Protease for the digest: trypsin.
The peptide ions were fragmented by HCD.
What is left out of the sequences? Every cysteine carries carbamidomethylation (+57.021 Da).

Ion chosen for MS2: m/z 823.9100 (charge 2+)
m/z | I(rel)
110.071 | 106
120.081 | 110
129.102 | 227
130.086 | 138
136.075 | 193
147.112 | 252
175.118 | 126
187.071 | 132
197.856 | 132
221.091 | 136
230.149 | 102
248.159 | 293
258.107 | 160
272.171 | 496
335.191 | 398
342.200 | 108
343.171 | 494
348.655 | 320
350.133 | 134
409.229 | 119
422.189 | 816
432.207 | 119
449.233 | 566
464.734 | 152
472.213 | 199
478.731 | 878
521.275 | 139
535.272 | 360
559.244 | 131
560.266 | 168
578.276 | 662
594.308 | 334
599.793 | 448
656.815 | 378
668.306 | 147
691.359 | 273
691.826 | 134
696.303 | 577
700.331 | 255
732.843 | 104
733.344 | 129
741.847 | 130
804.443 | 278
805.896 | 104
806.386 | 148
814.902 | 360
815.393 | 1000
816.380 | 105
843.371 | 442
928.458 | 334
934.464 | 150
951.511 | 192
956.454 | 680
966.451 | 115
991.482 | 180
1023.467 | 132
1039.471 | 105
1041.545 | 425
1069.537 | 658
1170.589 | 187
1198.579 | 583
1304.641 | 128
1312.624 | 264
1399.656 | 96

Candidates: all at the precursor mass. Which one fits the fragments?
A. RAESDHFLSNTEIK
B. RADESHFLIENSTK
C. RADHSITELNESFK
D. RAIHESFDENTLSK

Chosen: B (RADESHFLIENSTK). A count of matched b and y ions gives 10 for A, 25 for B, 3 for C and 5 for D.

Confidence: 99%
Ion assignments: 815.393 -> parent-NH3 2+ | 478.731 -> b8 2+ | 422.189 -> b7 2+ | 956.454 -> b8 | 578.276 -> y5 | 1069.537 -> b9 | 1198.579 -> b10 | 696.303 -> b6 | 449.233 -> y4 | 343.171 -> b3 | 599.793 -> b10 2+ | 843.371 -> b7 | 1041.545 -> a9 | 335.191 -> y3 | 656.815 -> b11 2+ | 814.902 -> parent-H2O 2+ | 535.272 -> b9 2+ | 928.458 -> a8 | 248.159 -> y2 | 804.443 -> y7 | 691.359 -> y6 | 1312.624 -> b11 | 700.331 -> b12 2+ | 147.112 -> y1 | 129.102 -> y1-H2O | 472.213 -> b4 | 951.511 -> y8 | 1170.589 -> a10 | 560.266 -> y5-H2O | 668.306 -> a6 | 130.086 -> y1-NH3 | 187.071 -> int(AD) | 559.244 -> b5 | 741.847 -> b13-H2O 2+ | 1304.641 -> y11 | 432.207 -> y4-NH3 | 120.081 -> Imm-F | 110.071 -> Imm-H | 230.149 -> y2-H2O | 1399.656 -> b12